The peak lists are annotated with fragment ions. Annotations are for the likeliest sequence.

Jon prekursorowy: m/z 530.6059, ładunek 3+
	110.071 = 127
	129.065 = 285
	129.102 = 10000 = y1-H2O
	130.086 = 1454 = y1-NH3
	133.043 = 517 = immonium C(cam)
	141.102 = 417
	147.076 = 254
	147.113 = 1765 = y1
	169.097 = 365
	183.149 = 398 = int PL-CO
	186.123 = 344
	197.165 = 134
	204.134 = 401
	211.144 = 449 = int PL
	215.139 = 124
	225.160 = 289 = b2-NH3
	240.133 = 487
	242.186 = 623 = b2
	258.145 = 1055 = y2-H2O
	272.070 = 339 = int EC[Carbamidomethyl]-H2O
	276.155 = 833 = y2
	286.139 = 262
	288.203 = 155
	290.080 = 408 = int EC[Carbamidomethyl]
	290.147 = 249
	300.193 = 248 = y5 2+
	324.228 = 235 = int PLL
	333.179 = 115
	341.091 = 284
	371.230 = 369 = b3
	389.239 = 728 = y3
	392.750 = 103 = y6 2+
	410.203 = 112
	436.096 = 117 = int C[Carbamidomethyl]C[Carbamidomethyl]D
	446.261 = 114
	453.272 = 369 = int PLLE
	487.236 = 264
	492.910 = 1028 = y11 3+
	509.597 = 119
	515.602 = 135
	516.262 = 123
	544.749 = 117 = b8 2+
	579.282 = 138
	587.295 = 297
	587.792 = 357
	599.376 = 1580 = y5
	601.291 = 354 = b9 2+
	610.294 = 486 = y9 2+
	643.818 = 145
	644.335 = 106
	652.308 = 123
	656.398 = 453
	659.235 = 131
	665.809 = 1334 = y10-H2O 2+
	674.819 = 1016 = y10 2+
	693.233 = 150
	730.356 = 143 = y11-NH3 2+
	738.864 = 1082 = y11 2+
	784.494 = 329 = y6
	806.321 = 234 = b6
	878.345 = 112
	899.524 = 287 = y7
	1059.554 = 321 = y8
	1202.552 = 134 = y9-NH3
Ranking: {"LKEC[Carbamidomethyl]C[Carbamidomethyl]DK[Carbamidomethyl]PLLEK": "90%"}
Modifications: carbamidomethylation on C4, carbamidomethylation on C5 and carbamidomethylation on K7
Formula: C67H116N18O22S2
Precursor mass error: +0.4 ppm
Intensity explained: 81%
Cleavages seen: 11 of 11
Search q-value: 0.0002
From protein: Albumin (ALB, P02769)
Protein's organism: Bos taurus
Neutral mass: 1588.796 Da
Order not shown by the fragments: none

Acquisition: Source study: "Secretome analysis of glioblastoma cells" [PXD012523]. Sample origin: Homo sapiens. Sample details: strain: LN308 glioblastoma cell line; material: conditioned medium (secretome); medium: serum-free DMEM; extract: ethanol-precipitated proteins, tryptic digest. The protein sample was treated with trypsin for digestion. The instrument was Q Exactive, and the fragmentation method was HCD.